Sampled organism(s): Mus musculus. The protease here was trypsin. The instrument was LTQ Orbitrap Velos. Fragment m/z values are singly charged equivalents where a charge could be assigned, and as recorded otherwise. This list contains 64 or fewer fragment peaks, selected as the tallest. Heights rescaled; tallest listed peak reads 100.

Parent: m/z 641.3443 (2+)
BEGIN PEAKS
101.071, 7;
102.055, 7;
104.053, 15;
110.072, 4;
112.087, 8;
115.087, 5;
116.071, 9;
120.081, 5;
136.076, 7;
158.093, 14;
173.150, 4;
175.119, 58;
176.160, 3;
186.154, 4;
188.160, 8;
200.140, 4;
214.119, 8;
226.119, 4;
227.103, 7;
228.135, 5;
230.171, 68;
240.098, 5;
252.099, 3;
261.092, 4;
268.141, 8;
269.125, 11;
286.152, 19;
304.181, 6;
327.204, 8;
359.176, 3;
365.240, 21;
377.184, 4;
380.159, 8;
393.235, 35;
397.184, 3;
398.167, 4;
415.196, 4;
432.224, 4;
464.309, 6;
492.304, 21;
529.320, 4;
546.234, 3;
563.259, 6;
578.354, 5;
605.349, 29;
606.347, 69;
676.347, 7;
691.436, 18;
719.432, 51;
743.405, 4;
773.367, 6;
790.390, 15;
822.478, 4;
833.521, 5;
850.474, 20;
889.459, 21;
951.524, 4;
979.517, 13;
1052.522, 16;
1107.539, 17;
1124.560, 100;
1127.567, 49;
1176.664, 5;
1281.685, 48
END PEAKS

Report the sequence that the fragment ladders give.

The precursor at m/z 641.3443, charge 2+, has a neutral mass of 1280.674 Da.

The y-ion series, read from the C-terminus, with a start of 19.018 (water plus a proton):
y1 175.119: +156.101 = R
y3 432.224: +257.105 = perhaps A + W, or E + Q (order unknown)
y4 563.259: +131.035 = M
y5 676.347: +113.088 = L/I
y6 790.390: +114.043 = N
y7 889.459: +99.069 = V
MH+ minus the last y ion: 392.22 = Y with the terminal +229.16

Starting from a proton (1.007), the b series reads from the N-terminus:
b1 393.235: +392.228 = Y with the terminal +229.16
b2 492.304: +99.069 = V
b3 606.347: +114.043 = N
b4 719.432: +113.085 = L/I
b5 850.474: +131.042 = M
b6 979.517: +129.043 = E
Subtracting water and the last b ion from MH+: 284.15 = perhaps Q + R (order unknown)

From b 979.517, y 175.119 and the neutral mass: 128.05 = Q

The match is the peptide (tmt)-YVNLMEQR. Its calculated mass is 1280.675 Da. Note that the steps do not separate L from I.

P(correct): 0.99
Matched peaks: immonium Q at 101.071 | immonium E at 102.055 | immonium M at 104.053 | immonium R-NH3 at 112.087 | immonium Y at 136.076 | y1-NH3 at 158.093 | y1 at 175.119 | internal NL-CO at 200.140 | internal VN at 214.119 | internal NL at 228.135 | whole tag at 230.171 | internal ME at 261.092 | y2-NH3 at 286.152 | internal VNL at 327.204 | internal NLM at 359.176 | a1 at 365.240 | b1 at 393.235 | y3-NH3 at 415.196 | y3 at 432.224 | a2 at 464.309 | b2 at 492.304 | y4-NH3 at 546.234 | y4 at 563.259 | a3 at 578.354 | b3 at 606.347 | y5 at 676.347 | a4 at 691.436 | b4 at 719.432 | y6-NH3 at 773.367 | y6 at 790.390 | a5 at 822.478 | b5 at 850.474 | y7 at 889.459 | a6 at 951.524 | b6 at 979.517 | precursor at 1281.685